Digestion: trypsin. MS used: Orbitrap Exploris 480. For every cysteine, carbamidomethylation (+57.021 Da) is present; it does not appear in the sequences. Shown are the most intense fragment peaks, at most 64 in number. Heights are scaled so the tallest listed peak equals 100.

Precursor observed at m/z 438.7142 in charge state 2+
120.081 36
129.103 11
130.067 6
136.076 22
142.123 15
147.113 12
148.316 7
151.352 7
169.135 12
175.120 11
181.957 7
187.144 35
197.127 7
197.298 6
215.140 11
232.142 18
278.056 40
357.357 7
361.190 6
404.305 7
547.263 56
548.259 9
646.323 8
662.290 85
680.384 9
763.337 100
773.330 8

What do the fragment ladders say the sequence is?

Precursor record: m/z 438.7142 | charge 2+ | neutral mass 875.414 Da.

y series read C-terminus first; origin at water plus a proton (19.018):
y1 175.120: +156.102 = R
y2 232.142: +57.022 = G
y4 547.263: +315.121 = possibly E + W (order not shown)
y5 662.290: +115.027 = D
y6 763.337: +101.047 = T
From the end of the y ladder to the whole peptide (MH+): 113.08 = L/I

Combined: LTD[gap 315.121]GR. These steps give only the mass of each gap. Any L could be I.

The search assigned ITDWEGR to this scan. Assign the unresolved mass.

Gap 315.121 -> WE (315.122)
Calculated mass 875.414 Da; observed 875.414 Da.

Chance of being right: 0.99
Fragment assignments: 175.120 [y1], 187.144 [a2], 197.127 [b2-H2O], 215.140 [b2], 232.142 [y2], 547.263 [y4], 662.290 [y5], 763.337 [y6]